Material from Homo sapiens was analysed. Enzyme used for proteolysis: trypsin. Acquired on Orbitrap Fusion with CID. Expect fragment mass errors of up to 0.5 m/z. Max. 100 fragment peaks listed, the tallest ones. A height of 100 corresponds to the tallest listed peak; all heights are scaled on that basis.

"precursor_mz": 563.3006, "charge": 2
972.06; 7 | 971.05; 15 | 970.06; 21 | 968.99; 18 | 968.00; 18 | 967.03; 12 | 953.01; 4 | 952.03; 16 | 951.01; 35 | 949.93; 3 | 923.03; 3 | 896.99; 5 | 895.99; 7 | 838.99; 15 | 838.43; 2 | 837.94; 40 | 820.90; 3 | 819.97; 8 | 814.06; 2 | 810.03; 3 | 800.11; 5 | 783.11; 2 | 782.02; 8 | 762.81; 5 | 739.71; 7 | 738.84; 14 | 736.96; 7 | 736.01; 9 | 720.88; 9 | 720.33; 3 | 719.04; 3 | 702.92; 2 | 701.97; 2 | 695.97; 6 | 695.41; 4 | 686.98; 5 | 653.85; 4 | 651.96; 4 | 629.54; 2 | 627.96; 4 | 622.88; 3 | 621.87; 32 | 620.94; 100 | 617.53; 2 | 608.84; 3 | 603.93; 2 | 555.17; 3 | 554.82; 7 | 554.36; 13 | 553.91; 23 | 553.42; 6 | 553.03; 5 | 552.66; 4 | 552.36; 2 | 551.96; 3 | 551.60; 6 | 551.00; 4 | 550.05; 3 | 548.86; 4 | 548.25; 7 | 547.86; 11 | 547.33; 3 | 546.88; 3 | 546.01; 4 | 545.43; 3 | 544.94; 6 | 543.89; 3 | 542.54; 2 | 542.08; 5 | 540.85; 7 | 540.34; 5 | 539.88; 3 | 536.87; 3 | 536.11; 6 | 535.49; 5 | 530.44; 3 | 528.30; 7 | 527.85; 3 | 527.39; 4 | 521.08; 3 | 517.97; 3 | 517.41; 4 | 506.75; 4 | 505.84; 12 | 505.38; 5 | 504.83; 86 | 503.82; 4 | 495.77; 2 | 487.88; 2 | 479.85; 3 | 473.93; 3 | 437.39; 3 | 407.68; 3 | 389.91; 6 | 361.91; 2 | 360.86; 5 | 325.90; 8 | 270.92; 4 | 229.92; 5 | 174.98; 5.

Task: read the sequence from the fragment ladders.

The 2+ precursor ion, m/z 563.3006, has neutral mass 1124.587 Da.

y series from the C-terminal end, starting value H2O + H+ (19.018):
y? 473.93: +454.91 = a gap, not read here
y? 620.94: +147.01 = F
y? 736.01: +115.07 = D
How far from the last y ion to MH+? 389.58 = C(+57.02) with the terminal +229.16

b-ion ladder, read starting at the N-terminus, from a single proton (1.007):
b1 389.91: +388.90 = C(+57.02) with the terminal +229.16
b2 504.83: +114.92 = D
b3 651.96: +147.13 = F
b4 738.84: +86.88 = S
b5 837.94: +99.10 = V
b6 951.01: +113.07 = L/I
MH+ - H2O - last b ion: 156.57 = R

matched_peptide = [+229.1629]-C[+57.0215]DFSVLR; calculated_mass = 1124.585 Da. Note that the steps do not separate L from I.

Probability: 0.90
Peak annotations:
389.91 → b1
473.93 → y4
504.83 → b2
553.91 → p-H2O^2+
620.94 → y5
621.87 → y5 isotope
651.96 → b3
720.88 → b4-H2O
736.01 → y6
738.84 → b4
739.71 → b4 isotope
819.97 → b5-H2O
820.90 → b5-H2O isotope
837.94 → b5
951.01 → b6
952.03 → b6 isotope